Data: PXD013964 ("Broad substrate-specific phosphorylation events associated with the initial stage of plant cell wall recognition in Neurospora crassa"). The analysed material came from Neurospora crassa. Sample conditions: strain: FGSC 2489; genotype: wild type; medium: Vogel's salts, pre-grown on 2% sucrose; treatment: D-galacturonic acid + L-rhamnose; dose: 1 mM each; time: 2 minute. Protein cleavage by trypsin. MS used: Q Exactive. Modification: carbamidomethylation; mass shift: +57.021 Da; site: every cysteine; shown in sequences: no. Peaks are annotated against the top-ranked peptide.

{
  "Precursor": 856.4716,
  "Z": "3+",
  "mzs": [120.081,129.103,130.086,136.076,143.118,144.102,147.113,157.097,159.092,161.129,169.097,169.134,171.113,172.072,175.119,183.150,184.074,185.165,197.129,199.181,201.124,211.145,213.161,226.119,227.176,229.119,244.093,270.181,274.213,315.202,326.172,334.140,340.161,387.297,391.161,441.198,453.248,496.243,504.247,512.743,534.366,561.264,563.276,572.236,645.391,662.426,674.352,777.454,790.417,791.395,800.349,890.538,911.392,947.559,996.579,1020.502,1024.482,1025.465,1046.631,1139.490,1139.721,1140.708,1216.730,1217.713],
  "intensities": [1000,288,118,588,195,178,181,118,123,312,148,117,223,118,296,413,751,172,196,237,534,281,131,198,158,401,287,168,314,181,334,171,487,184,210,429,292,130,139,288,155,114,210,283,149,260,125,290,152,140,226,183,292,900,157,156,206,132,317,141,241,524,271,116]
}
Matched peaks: no ion series assigned
Assignment: unassigned
Neutral mass: 2566.393 Da